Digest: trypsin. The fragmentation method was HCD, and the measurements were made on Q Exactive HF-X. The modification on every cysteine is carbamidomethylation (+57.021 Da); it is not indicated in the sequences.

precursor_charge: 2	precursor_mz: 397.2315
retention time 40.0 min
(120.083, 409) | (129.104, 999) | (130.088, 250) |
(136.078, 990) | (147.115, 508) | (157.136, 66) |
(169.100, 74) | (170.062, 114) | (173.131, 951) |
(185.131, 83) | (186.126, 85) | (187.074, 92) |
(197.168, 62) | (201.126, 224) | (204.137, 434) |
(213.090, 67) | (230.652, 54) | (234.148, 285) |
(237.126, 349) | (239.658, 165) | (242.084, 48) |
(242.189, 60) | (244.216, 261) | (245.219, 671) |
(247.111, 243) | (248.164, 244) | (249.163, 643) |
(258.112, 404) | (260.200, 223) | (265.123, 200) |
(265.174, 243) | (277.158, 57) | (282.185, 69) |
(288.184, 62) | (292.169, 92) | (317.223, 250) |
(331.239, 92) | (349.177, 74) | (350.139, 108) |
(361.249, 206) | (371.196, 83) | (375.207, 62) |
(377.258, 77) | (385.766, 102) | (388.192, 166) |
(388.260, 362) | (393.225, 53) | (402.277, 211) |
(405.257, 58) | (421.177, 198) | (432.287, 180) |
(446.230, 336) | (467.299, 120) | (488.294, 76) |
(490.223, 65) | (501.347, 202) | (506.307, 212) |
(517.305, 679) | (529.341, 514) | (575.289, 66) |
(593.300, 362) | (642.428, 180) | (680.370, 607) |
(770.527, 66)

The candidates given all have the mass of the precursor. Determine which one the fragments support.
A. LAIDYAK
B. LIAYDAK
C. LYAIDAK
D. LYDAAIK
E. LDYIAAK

D, namely LYDAAIK. The matched b and y ions number 3 for A, 2 for B, 4 for C, 7 for D and 3 for E.

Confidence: 0.99
Marked peaks:
  129.104 y1-H2O
  130.088 y1-NH3
  136.078 Imm-Y
  147.115 y1
  242.189 y2-H2O
  249.163 a2
  258.112 int(DAA)
  260.200 y2
  277.158 b2
  331.239 y3
  350.139 int(YDA)
  371.196 int(DAAI)
  402.277 y4
  421.177 int(YDAA)
  517.305 y5
  680.370 y6